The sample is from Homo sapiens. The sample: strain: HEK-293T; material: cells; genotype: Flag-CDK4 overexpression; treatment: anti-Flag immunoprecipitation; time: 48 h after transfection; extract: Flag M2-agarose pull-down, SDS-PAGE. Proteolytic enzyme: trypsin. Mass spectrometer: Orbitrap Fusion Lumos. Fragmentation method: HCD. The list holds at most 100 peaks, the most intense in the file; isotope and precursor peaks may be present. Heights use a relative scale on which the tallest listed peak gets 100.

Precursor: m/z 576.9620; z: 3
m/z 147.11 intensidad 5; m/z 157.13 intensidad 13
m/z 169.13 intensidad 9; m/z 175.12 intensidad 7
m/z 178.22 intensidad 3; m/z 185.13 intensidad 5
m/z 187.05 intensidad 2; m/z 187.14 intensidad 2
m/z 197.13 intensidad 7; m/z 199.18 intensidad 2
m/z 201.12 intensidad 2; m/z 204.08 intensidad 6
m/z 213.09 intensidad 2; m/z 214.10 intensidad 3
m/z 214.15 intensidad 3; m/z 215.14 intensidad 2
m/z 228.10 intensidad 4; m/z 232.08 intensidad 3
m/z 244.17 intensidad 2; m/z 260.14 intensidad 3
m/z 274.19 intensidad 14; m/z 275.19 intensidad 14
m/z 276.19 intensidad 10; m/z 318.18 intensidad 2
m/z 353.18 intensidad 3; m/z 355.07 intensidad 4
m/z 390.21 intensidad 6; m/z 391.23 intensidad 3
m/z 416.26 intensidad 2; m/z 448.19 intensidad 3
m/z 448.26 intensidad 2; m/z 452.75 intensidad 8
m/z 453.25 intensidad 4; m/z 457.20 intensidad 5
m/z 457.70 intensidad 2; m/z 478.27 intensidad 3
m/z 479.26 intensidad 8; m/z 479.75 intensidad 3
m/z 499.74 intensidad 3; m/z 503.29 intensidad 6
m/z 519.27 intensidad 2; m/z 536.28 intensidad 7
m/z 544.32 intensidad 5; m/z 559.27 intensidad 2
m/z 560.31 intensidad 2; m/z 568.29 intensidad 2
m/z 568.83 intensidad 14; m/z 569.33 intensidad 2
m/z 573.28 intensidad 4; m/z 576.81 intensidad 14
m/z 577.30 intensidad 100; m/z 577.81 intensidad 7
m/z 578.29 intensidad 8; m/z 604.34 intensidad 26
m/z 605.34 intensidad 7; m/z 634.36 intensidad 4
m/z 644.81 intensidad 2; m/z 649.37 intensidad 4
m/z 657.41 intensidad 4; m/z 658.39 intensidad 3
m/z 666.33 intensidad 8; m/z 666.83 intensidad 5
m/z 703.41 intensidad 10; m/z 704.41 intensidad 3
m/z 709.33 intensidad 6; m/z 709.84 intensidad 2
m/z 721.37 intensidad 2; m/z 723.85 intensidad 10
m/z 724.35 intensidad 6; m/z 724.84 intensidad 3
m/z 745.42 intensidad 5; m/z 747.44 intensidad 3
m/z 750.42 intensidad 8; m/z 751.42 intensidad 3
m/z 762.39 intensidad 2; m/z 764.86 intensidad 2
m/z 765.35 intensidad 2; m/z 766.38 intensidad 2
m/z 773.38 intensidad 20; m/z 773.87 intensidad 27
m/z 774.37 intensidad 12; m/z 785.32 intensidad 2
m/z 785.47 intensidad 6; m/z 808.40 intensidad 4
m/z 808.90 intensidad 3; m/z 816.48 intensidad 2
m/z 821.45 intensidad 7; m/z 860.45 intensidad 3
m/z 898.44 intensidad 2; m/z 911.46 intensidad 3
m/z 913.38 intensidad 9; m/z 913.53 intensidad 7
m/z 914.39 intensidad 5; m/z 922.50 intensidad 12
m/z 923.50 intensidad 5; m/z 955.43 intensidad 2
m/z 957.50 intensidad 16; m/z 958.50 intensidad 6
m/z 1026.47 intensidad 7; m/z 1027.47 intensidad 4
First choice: LC(pam)TDHGSQLVTITNR
Probability correct: 85%
Modified residues: propionamide on C2; Chemical formula: C71H121N23O25S; Calculated monoisotopic mass: 1727.8625 Da; Mass error: +1.0 ppm; Bond coverage: 9 of 14; Protein match: C-type mannose receptor 2 (MRC2, Q9UBG0); Position in protein: 548-562; Taxon: Homo sapiens; Residues the ladder does not order: T3-S7, T13-N14
Matched peaks:
| m/z | ion |
|---|---|
| 175.12 | y1 |
| 260.14 | a2 |
| 390.21 | y3 |
| 448.19 | b8-H2O(2+) |
| 457.20 | b8(2+) |
| 457.70 | b8(2+) 13C |
| 503.29 | y4 |
| 604.34 | y5 |
| 605.34 | y5 13C |
| 703.41 | y6 |
| 704.41 | y6 13C |
| 721.37 | y13(2+) |
| 785.32 | b7 |
| 808.40 | y14(2+) |
| 808.90 | y14(2+) 13C |
| 913.38 | b8 |
| 914.39 | b8 13C |
| 1026.47 | b9 |
| 1027.47 | b9 13C |